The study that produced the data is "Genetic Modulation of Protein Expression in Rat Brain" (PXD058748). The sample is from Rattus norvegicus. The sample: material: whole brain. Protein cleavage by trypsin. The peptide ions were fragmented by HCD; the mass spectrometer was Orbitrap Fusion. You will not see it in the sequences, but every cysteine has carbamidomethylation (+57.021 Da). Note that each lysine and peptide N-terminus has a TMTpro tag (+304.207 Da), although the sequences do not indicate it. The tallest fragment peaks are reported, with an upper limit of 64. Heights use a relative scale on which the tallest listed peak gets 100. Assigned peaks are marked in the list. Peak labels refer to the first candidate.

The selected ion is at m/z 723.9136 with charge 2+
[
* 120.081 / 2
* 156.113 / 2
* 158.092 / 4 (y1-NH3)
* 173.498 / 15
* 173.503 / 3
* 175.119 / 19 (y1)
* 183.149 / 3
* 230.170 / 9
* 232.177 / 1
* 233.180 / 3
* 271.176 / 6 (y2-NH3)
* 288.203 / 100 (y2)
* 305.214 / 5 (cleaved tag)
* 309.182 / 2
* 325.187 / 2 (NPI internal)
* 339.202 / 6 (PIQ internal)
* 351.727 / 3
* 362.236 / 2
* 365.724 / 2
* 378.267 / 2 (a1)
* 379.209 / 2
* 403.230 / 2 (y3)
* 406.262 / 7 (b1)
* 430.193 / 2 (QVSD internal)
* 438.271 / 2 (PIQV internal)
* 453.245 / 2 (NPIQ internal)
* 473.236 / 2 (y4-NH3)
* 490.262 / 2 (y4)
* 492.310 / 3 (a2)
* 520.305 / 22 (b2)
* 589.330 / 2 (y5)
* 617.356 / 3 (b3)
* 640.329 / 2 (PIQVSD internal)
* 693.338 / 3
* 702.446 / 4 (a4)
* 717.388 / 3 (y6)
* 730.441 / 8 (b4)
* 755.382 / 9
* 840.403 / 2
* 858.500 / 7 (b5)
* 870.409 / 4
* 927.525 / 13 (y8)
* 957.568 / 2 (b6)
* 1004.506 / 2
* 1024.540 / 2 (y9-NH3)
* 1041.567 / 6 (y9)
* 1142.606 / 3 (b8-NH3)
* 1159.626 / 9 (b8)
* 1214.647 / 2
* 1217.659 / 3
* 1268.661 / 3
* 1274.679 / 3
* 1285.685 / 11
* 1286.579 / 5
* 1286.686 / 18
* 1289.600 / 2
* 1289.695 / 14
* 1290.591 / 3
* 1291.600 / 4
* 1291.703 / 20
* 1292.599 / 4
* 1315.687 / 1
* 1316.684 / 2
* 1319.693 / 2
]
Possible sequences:
1) TNPIQVSDIR (prob. 0.99)
Mods: only the fixed ones
Formula: C56[13C]7H108N16[15N]2O20
Precursor error: -2.5 ppm
Share of listed intensity explained: 61%
Bond coverage: 9 of 9
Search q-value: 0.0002